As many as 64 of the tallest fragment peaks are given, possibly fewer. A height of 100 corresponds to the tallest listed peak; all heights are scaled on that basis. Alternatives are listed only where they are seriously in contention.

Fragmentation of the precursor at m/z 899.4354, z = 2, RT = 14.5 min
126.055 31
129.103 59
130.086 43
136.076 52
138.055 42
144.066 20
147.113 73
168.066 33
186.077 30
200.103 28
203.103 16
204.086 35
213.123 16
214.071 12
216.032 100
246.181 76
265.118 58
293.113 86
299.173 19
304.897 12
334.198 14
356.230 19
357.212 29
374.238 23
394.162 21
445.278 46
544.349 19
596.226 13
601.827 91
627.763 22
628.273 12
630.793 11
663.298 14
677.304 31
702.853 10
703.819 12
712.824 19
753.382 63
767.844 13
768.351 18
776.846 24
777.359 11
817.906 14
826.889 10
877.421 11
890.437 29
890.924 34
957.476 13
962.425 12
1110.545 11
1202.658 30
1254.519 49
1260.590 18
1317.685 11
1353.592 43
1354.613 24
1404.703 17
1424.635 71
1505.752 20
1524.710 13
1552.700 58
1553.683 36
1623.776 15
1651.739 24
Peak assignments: 147.113 = y1 +K; 246.181 = y2 +V; 374.238 = y3 +Q; 445.278 = y4 +A; 544.349 = y5 +V; 1202.658 = y11; 601.827 = y11^2; 1317.685 = y12 +D; 1404.703 = y13 +S; 702.853 = y13^2; 1505.752 = y14 +T; 753.382 = y14^2; 817.906 = y15^2 +E; 293.113 = b2 +YE; 394.162 = b3 +T; 596.226 = b5 +SD; 1254.519 = b11; 627.763 = b11^2; 1353.592 = b12 +V; 677.304 = b12^2; 1424.635 = b13 +A; 712.824 = b13^2; 1552.700 = b14 +Q; 776.846 = b14^2; 1651.739 = b15 +V; 129.103 = y1-H2O; 130.086 = y1-NH3; 356.230 = y3-H2O; 357.212 = y3-NH3; 703.819 = b13-H2O^2; 767.844 = b14-H2O^2; 265.118 = a2; 890.437 = precursor-H2O^2; 890.924 = precursor-NH3^2; 200.103 = internal AQ; 299.173 = internal VAQ; 136.076 = imm Y; 768.351 = b14-H2O^2 M+1
Top hit: YETSDGTSRQEVAQVK
Confidence: 0.99
Lower-ranked matches: none found
Formula: C74H120N22O30; Source protein: Uncharacterized protein (HERILL_LOCUS6162, A0A7R8ULQ9); Taxon: Hermetia illucens; Observed mass: 1796.856 Da; Order not shown by the fragments: G6-E11

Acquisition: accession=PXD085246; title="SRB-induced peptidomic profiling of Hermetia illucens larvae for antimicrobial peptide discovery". Biological source: Hermetia illucens. Sample conditions: material: whole larvae; time: fifth-instar larvae, 24 h after challenge; treatment: untreated control; extract: 8 M urea lysate, ultrafiltration filtrate (peptides). These are peptides measured without any protease digest. Spectra from Q Exactive HF-X, fragmentation method HCD.